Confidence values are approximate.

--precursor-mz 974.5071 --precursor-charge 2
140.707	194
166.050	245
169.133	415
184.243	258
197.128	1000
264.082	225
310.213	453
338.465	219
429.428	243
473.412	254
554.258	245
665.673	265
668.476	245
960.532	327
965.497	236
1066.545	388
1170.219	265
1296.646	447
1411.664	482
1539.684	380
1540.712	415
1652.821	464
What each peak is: 554.258 y4; 965.497 y8; 1066.545 y9 +T; 1296.646 y11 +TE; 1411.664 y12 +D; 1652.821 y14 +LQ; 197.128 b2 +VP; 169.133 a2; 310.213 internal PVL
ID: VPVLQDTETGIQIYESR
Assignment confidence: 90%
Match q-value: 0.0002
Protein match: GST N-terminal domain-containing protein (ASPBRDRAFT_35578, A0A1L9U2M5)
Species: Aspergillus brasiliensis
Stretches of unproven order: V1-P2, L4-Q5, T7-E8, G10-I13, Y14-R17

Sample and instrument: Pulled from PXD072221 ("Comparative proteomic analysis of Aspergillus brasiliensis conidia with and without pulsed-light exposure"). Organism(s): Aspergillus brasiliensis CBS 101740. Enzyme used for proteolysis: trypsin. The measurements were made on Q Exactive HF.